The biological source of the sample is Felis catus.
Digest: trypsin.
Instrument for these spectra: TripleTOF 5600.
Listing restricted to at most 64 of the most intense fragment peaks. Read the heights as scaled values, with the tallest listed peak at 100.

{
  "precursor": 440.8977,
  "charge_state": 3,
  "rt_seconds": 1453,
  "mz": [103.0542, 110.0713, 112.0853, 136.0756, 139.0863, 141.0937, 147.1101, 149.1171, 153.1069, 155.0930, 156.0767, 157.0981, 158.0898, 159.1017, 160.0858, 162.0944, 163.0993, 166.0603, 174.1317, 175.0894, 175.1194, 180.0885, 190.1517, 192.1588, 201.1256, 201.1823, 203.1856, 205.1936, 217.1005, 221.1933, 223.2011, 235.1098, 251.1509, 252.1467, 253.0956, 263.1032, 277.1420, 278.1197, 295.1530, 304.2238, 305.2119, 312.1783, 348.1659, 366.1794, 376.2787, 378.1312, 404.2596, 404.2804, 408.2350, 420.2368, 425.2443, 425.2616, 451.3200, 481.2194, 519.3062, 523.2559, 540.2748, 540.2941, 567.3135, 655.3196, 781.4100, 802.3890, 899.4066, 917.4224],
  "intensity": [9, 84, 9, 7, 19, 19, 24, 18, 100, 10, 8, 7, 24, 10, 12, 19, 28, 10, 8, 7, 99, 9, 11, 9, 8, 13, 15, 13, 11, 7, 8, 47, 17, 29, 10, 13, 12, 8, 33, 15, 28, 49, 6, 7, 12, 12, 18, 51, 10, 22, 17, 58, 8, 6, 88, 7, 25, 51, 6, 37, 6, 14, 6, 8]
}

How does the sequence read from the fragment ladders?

Since the precursor at m/z 440.8977 has charge 3+, its neutral mass is 1319.671 Da.

The y ladder begins at 19.018 (water plus a proton) and is read from the C-terminus:
y1 175.1194: +156.1016 = R
y2 312.1783: +137.0589 = H
y3 425.2616: +113.0833 = L/I
y4 540.2941: +115.0325 = D
y5 655.3196: +115.0255 = D
y6 802.3890: +147.0694 = F
y7 917.4224: +115.0334 = D
Interval from the last y ion to the full peptide (MH+): 403.26 = V with the terminal +304.21

b ladder as read from the N-terminus, with a proton (1.007) as the base:
b1 404.2804: +403.2731 = V with the terminal +304.21
b2 519.3062: +115.0258 = D
b4 781.4100: +262.1038 = a gap (could be D + F, in either order)

Record: peptide (itraq8)-VDFDDIHR, matched; mass 1319.678 Da, calculated. The mass differences alone cannot distinguish L from I.

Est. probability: 0.99
Assignments:
- 175.12: y1
- 312.18: y2
- 425.26: y3
- 540.29: y4
- 655.32: y5
- 802.39: y6
- 917.42: y7
- 404.28: b1
- 519.31: b2
- 781.41: b4
- 158.09: y1-17
- 295.15: y2-17
- 408.24: y3-17
- 523.26: y4-17
- 899.41: y7-18
- 376.28: a1
- 235.11: int. DF-28
- 251.15: int. IH
- 263.10: int. DF
- 366.18: int. DIH
- 378.13: int. DFD
- 110.07: imm H
- 305.21: cleaved tag